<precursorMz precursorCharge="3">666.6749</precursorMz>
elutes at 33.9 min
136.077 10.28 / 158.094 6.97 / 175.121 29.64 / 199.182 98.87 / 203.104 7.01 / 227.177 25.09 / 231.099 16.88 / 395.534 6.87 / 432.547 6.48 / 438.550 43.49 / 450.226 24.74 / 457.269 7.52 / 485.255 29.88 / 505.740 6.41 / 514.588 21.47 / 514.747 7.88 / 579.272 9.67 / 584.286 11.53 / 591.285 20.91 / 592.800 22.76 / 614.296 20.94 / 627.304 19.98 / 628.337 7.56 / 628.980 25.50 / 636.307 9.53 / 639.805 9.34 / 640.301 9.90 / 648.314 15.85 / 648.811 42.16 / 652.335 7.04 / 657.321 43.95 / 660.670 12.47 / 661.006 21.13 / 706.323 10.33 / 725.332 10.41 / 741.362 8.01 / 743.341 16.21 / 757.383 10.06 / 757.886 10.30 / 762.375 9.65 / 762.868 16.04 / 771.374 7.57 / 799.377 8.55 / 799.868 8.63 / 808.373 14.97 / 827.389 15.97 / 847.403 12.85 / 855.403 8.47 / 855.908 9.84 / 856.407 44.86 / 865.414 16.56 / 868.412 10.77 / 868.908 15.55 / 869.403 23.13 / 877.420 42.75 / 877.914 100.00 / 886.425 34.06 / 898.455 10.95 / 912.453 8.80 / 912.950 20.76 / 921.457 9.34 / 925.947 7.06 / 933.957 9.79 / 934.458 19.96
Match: IITELDEREREEFYR
How sure: very high
Molecular formula: C87H136N24O30 | Error: +8.7 ppm | Matched intensity: 69% | From protein: V-type proton ATPase subunit D (ATP6V1D, Q9Y5K8) | Protein positions: 187-201 | Species: Homo sapiens | Order not fixed by the main ion series: T3-E4, L5-D6, F13-Y14
Marked peaks:
- y1, 175.121
- y3, 485.255
- y4, 614.296
- y5, 743.341
- y6^2, 450.226
- y7^2, 514.747
- y8^2, 592.800
- y9^2, 657.321
- y11^2, 771.374
- y13^2, 886.425
- y13^3, 591.285
- y14^3, 628.980
- b2, 227.177
- b4, 457.269
- b10^2, 628.337
- b12^2, 757.383
- b14^2, 912.453
- y1-17, 158.094
- y5-18, 725.332
- y7-18^2, 505.740
- y8-17^2, 584.286
- y9-18^2, 648.314
- y9-17^2, 648.811
- y10-17^2, 706.323
- y11-18^2, 762.375
- y11-17^2, 762.868
- y12-17^2, 827.389
- y13-18^2, 877.420
- y13-17^2, 877.914
- y14-18^2, 933.957
- y14-17^2, 934.458
- a2, 199.182
- prec-18^3, 660.670
- prec-17^3, 661.006
- int. TE-28, 203.104
- int. TE, 231.099
- imm Y, 136.077
- b12^2 M+1, 757.886

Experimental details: The sample was obtained from Homo sapiens. The experiment used HCD for fragmentation.